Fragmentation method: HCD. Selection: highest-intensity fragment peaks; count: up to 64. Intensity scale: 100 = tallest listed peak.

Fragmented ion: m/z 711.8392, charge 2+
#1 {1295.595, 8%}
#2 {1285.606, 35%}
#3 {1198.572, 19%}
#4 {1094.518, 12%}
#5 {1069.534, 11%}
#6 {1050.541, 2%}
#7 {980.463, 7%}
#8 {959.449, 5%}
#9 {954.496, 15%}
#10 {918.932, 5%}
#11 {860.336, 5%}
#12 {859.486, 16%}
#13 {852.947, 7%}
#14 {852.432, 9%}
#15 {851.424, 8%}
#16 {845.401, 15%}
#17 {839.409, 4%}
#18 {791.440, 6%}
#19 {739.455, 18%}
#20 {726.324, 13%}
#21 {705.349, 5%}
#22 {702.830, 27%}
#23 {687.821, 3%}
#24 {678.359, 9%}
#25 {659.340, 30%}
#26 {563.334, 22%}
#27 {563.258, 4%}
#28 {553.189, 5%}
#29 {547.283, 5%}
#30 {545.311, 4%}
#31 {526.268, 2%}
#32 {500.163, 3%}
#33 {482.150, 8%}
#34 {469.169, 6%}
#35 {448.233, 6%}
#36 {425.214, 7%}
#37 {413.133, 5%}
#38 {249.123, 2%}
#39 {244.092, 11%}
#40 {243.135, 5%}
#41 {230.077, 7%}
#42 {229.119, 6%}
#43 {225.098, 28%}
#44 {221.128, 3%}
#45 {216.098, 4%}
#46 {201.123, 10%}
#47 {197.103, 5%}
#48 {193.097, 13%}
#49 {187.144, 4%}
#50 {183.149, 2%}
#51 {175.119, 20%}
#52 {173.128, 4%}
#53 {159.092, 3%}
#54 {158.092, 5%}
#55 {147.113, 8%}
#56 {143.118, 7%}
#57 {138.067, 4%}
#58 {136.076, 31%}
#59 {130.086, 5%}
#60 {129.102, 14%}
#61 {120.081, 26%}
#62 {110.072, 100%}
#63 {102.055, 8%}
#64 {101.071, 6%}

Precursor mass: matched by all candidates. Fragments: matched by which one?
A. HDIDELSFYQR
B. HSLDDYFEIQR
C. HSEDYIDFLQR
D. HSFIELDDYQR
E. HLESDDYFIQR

C, that is, HSEDYIDFLQR. Matching the b and y ions to the spectrum gives 2 for A, 5 for B, 11 for C, 4 for D and 4 for E.

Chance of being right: 99%
Labelled peaks: 175.119 = y1 | 563.334 = y4 | 678.359 = y5 | 791.440 = y6 | 954.496 = y7 | 1069.534 = y8 | 1198.572 = y9 | 1285.606 = y10 | 225.098 = b2 | 469.169 = b4 | 860.336 = b7 | 158.092 = y1-NH3 | 526.268 = y8-H2O²⁺ | 197.103 = a2 | 702.830 = precursor-H2O²⁺ | 201.123 = int(ID-CO) | 229.119 = int(ID) | 101.071 = imm(Q) | 102.055 = imm(E) | 110.072 = imm(H) | 120.081 = imm(F) | 136.076 = imm(Y)